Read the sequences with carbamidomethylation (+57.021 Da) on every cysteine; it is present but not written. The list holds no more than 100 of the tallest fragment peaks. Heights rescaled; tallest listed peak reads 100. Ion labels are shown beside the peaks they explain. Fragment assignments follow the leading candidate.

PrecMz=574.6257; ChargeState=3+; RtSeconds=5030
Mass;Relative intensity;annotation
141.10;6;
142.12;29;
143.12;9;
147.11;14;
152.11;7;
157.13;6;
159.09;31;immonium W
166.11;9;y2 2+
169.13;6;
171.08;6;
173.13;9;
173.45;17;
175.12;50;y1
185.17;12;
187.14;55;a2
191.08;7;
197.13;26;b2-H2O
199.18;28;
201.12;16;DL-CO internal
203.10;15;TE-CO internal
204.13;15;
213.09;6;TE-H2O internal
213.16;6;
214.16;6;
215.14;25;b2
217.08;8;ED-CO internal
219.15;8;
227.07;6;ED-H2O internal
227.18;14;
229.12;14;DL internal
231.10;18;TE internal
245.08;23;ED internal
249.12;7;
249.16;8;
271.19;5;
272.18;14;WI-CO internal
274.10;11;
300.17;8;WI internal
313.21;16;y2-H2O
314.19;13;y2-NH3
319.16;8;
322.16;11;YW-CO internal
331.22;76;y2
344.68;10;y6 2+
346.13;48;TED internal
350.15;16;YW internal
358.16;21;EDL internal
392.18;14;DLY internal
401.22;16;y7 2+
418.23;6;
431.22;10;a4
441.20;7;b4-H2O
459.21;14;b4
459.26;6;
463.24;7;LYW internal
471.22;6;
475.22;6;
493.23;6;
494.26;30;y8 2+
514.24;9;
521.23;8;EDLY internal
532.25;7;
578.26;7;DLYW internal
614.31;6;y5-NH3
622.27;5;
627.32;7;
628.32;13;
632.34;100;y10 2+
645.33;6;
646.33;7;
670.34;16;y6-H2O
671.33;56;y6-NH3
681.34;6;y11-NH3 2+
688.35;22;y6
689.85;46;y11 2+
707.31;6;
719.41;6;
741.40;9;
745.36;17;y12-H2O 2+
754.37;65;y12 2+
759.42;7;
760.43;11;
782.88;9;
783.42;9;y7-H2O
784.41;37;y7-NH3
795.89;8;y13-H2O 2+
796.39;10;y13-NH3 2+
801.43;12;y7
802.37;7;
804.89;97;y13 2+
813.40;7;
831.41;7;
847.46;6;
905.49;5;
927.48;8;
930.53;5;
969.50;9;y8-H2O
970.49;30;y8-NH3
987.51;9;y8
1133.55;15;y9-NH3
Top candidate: ITEDLYWIGANDRR
Confidence: high
Could also be: n/a
Elemental formula: C76H116N22O24
Monoisotopic mass: 1720.8533 Da
Precursor mass error: +1.2 ppm
Share of listed intensity explained: 74%
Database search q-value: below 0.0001
Species: Fusobacterium nucleatum
Order taken from the database: L5-Y6, G9-D12

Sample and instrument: The sample was sourced from Fusobacterium nucleatum subsp. nucleatum ATCC 23726. Conditions of this sample: strain: ATCC 23726; material: cells; genome: NZ_CP028109.1. Peptides were produced with trypsin as the protease. Spectra were acquired by HCD fragmentation; the instrument was Orbitrap Fusion.